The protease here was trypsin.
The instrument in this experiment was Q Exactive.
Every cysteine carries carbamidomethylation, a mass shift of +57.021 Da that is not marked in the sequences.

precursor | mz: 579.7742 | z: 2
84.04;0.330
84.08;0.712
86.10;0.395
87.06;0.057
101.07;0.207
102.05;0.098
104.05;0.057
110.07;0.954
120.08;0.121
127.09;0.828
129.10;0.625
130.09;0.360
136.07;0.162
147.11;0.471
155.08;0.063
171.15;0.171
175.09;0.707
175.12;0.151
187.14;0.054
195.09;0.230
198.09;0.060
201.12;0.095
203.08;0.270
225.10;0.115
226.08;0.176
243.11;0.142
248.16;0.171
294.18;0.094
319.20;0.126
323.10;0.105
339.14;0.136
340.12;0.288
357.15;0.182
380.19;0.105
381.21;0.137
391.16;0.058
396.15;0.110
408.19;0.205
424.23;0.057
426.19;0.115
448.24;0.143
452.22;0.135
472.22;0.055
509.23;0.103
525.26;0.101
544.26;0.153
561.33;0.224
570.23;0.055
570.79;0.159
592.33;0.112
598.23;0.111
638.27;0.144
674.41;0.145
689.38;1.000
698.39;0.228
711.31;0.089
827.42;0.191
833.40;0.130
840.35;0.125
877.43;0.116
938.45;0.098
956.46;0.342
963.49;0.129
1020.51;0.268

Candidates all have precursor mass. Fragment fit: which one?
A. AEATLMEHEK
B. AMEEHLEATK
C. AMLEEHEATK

Choice B (AMEEHLEATK). Ion types: b and y; matched: 2 for A, 13 for B and 9 for C.

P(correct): 0.99
Fragment ions: immonium H (110.07) | immonium K-NH3 (84.08) | a(2)+ (175.09) | y(1)-H2O+ (129.10) | y(1)+ (147.11) | immonium L/I (86.10) | y(1)-NH3+ (130.09) | y(8)+ (956.46) | immonium E-H2O (84.04) | b(2)+ (203.08) | y(6)+ (698.39) | y(5)+ (561.33) | y(7)+ (827.42) | y(2)+ (248.16) | y(9)++ (544.26) | y(4)+ (448.24) | y(3)+ (319.20) | b(7)+ (840.35) | b(5)+ (598.23) | internal-EEH (396.15) | internal-EHL (380.19) | internal-EEHL (509.23) | y(8)-H2O+ (938.45) | immonium E (102.05) | b(6)+ (711.31) | immonium M (104.05) | a(5)+ (570.23)